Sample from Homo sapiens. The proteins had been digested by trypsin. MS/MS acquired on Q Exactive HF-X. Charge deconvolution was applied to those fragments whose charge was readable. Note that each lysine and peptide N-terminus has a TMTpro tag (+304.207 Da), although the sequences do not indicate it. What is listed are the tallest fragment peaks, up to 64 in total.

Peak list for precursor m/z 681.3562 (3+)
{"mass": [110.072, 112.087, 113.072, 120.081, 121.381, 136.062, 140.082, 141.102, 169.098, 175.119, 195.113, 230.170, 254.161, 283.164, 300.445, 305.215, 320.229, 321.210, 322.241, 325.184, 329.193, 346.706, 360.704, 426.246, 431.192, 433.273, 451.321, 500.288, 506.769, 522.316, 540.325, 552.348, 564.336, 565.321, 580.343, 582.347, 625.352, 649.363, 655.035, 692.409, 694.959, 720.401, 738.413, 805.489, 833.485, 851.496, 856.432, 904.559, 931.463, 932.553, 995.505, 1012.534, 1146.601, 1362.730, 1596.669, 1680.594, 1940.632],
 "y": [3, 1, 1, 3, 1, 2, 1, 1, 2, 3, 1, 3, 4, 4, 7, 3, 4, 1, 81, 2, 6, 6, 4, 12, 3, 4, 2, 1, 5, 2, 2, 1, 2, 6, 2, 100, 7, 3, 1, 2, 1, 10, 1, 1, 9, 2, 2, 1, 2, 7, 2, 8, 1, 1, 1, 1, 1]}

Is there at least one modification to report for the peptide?
Yes; phosphorylation on S3.

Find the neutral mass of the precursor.
The value is 2041.047 Da, the product of (m/z − 1.00728) and 3.

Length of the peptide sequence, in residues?
Residue count: 15.

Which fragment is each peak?
175.119: y1 +R, 329.193: y3 +PG, 582.347: y5 +PR, 1012.534: y9, 506.769: y9^2, 433.273: b1 +Q, 580.343: b2 +F, 931.463: b5 +S(+79.97)AL, 565.321: y5-17, 283.164: y5-17^2, 995.505: y9-17, 649.363: b3-98, 720.401: b4-98, 833.485: b5-98, 932.553: b6-98, 1362.730: b10-98, 552.348: a2, 141.102: PA-28 internal, 169.098: PA internal, 254.161: PR internal, 431.192: PAFD internal, 112.087: R-17 immonium, 120.081: F immonium, 305.215: tag ion

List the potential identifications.
QFS(+79.97)ALVPAFDPRPGR (prob. 0.99)

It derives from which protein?
E3 ubiquitin-protein ligase HECTD1 (HECTD1, Q9ULT8), residues 1770 to 1784.

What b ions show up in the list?
b1, b2 and b5.

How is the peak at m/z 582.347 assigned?
m/z 582.347 represents y5, namely the last 5 residues (PRPGR), charge 1+.